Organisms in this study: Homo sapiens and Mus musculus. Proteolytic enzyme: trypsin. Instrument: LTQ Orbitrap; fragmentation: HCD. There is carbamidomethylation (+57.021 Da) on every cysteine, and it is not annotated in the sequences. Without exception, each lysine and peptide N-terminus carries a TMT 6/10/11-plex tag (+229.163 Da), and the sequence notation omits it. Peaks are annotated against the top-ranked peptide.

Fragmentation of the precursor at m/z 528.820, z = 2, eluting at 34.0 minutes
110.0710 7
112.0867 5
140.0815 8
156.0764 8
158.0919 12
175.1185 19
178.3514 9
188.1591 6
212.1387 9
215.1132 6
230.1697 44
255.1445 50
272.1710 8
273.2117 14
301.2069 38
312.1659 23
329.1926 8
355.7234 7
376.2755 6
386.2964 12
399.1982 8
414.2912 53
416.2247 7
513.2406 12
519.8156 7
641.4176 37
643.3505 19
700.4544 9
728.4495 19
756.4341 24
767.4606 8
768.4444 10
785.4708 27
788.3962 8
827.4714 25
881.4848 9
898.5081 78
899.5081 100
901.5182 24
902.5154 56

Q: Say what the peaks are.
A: y1 +R = 175.12, y2 +P = 272.17, y3 +G = 329.19, y4 +S = 416.22, y6 +IN = 643.35, y7 +I = 756.43, b1 +A = 301.21, b2 +I = 414.29, b4 +IN = 641.42, b5 +S = 728.45, b6 +G = 785.47, y1-NH3 = 158.09, y2-NH3 = 255.14, y3-NH3 = 312.17, y4-NH3 = 399.20, y5-NH3 = 513.24, b6-H2O = 767.46, b6-NH3 = 768.44, a1 = 273.21, a2 = 386.30, a5 = 700.45, p-H2O^2 = 519.82, immonium R-NH3 = 112.09, whole tag = 230.17

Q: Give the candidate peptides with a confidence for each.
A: AIINSGPR
Posterior probability: 99%